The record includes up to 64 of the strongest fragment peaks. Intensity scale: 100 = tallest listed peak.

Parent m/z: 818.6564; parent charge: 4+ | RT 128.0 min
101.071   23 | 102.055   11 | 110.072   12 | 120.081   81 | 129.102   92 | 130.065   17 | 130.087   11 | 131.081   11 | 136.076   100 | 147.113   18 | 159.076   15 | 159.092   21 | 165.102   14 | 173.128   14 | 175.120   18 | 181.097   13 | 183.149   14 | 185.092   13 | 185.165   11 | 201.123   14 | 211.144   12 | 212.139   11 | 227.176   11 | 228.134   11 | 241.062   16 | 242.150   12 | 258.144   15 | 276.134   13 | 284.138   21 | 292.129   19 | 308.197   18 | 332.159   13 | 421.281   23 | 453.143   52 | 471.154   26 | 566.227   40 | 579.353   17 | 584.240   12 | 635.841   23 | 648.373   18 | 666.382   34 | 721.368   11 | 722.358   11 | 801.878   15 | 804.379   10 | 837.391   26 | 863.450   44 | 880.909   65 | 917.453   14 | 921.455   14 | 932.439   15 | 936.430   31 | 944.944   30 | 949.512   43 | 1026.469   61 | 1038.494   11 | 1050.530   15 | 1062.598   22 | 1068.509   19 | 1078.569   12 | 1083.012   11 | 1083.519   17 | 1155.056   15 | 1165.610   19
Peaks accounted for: imm. Q at 101.071; imm. E at 102.055; imm. F at 120.081; y1-18 at 129.102; y1-17 at 130.087; a2 at 131.081; imm. Y at 136.076; y1 at 147.113; b2 at 159.076; imm. W at 159.092; IS-28 internal at 173.128; PI-28 internal at 183.149; SP internal at 185.092; IS internal at 201.123; PI internal at 211.144; II internal at 227.176; a3 at 228.134; y2-18 at 258.144; PW internal at 284.138; YQ internal at 292.129; PPI internal at 308.197; PPII internal at 421.281; b6 at 579.353; b7-18 at 648.373; b7 at 666.382; y13^2 at 801.878; y14^2 at 837.391; y7 at 863.450; y15^2 at 880.909; y16-17^2 at 936.430; y16^2 at 944.944; y17^2 at 1026.469; y9 at 1078.569; y18^2 at 1083.012; y18^2 iso1 at 1083.519; y10 at 1165.610
Ranked matches:
#1 SAPPIISASPWLYQSAC(cam)NYSSKPTFELEK (probable, 90%)
Modified residues: carbamidomethylation on C17; Molecular formula: C149H223N35O46S; Theoretical neutral mass: 3270.5907 Da; Precursor mass error: +1.8 ppm; Intensity explained: 66%; Backbone bonds with an ion: 13 of 28; Source protein: Synaptopodin-2 (Synpo2, E9Q1U2); Protein positions: 1090-1118; Organism: Mus musculus; Order taken from the database: S1-A2, P3-I6, A8-W11, C17-Y19, S21-K22, P23-E28

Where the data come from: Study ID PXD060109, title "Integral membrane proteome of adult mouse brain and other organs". Sample organism: Mus musculus. Sample conditions: genotype: wild type; material: bladder; extract: integral membrane fraction (carbonate-extracted); time: adult. Digestion: trypsin.